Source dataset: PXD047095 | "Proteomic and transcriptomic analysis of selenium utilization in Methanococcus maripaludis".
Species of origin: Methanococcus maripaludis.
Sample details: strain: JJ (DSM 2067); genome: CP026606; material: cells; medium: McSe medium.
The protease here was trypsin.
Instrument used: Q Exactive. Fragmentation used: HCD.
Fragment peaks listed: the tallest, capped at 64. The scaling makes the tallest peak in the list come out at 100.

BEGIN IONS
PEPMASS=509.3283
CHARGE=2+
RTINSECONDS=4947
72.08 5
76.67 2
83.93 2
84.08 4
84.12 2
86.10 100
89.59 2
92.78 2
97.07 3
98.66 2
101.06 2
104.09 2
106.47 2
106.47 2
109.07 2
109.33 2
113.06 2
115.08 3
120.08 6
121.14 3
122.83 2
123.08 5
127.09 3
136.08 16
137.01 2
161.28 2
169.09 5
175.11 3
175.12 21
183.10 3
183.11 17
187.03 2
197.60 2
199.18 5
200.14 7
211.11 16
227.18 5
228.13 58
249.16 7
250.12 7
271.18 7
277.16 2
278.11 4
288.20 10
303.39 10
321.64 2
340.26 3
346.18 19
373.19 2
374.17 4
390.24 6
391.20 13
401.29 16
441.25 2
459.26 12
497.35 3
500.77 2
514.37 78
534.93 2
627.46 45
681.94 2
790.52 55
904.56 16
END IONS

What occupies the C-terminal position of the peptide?
Residue: arginine (R).

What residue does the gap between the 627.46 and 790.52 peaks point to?
The spacing of 163.06 matches tyrosine (Y), whose residue mass is 163.06.

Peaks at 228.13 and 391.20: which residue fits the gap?
gap=163.07; residue=tyrosine (Y); residue mass=163.06

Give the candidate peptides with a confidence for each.
1. LNYILILR | 0.99

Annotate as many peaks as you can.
{"86.10": "Imm-L/I", "136.08": "Imm-Y", "175.12": "y1", "199.18": "int(IL-CO)", "200.14": "a2", "211.11": "b2-NH3", "227.18": "int(IL)", "228.13": "b2", "249.16": "int(YI-CO)", "250.12": "int(NY-CO)", "271.18": "y2-NH3", "277.16": "int(YI)", "278.11": "int(NY)", "288.20": "y2", "340.26": "int(ILI)", "373.19": "b3-H2O", "374.17": "b3-NH3", "390.24": "int(YIL)", "391.20": "b3", "401.29": "y3", "497.35": "y4-NH3", "514.37": "y4", "627.46": "y5", "790.52": "y6", "904.56": "y7"}

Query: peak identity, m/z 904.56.
The peak at m/z 904.56 belongs to y7, i.e. the last 7 residues (NYILILR), charge 1+.

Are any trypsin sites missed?
No missed cleavages.

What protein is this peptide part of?
HEAT repeat protein (HNP85_000740, A0A8T4H090), residues 490 to 497; the same sequence is also encoded elsewhere (other genes: 12).